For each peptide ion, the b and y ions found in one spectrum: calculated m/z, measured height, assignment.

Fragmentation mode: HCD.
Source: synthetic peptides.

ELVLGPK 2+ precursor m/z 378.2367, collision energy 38
147.11 15 y1
207.64 1 y4 2+
243.13 5 b2
244.17 52 y2
301.19 100 y3
414.27 47 y4
513.34 23 y5
626.42 2 y6

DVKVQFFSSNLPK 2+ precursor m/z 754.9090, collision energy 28
147.11 38 y1
244.17 100 y2
343.20 25 b3
442.27 65 b4
470.25 16 y8 2+
558.32 10 y5
570.32 15 b5
647.86 98 y11 2+
697.40 54 y12 2+
717.39 27 b6
792.43 37 y7
939.49 60 y8
1067.55 85 y9
1166.62 68 y10
1265.65 26 b11

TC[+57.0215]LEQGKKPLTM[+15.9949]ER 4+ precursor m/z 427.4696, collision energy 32
175.12 27 y1
262.09 39 b2
276.63 8 y4 2+
304.16 17 y2
359.20 6 y9 3+
375.17 10 b3
381.69 47 y6 2+
401.89 15 y10 3+
444.90 24 y11 3+
445.74 23 y7 2+
451.20 21 y3
482.60 100 y12 3+
504.21 5 b4
509.79 5 y8 2+
535.94 81 y13 3+
538.30 46 y9 2+
552.24 39 y4
602.33 52 y10 2+
665.33 13 y5
666.85 80 y11 2+
723.39 12 y12 2+
762.38 81 y6
890.48 14 y7

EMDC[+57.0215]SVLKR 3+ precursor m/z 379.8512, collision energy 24
175.12 12 y1
301.70 17 y5 2+
303.21 8 y2
381.72 42 y6 2+
416.30 18 y3
439.23 100 y7 2+
504.75 13 y8 2+
515.37 7 y4
602.40 23 y5

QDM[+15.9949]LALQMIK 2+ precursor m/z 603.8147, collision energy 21
147.11 57 y1
244.09 18 b2
260.20 17 y2
391.24 14 y3
482.27 13 y8 2+
519.30 55 y4
632.38 95 y5
703.42 100 y6
816.50 33 y7
963.54 16 y8
1060.52 12 b9

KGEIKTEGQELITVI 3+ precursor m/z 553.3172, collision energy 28
132.10 92 y1
231.17 35 y2
315.17 4 b3
332.22 4 y3
428.25 16 b4
486.26 4 b9 2+
550.78 37 b10 2+
556.35 3 b5
607.32 100 b11 2+
663.87 48 b12 2+
714.39 65 b13 2+
763.92 14 b14 2+
786.44 5 b7
971.52 3 b9
1100.56 4 b10
1213.64 5 b11
1326.73 1 b12

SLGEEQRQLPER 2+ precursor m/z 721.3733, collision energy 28
175.12 93 y1
201.12 13 b2
258.14 4 b3
304.16 5 y2
387.19 5 b4
399.73 5 y6 2+
401.21 55 y3
463.76 100 y7 2+
514.30 18 y4
516.23 5 b5
528.28 62 y8 2+
592.80 5 y9 2+
621.32 19 y10 2+
642.36 21 y5
800.39 11 b7
928.45 11 b8
1041.53 56 b9
1267.63 63 b11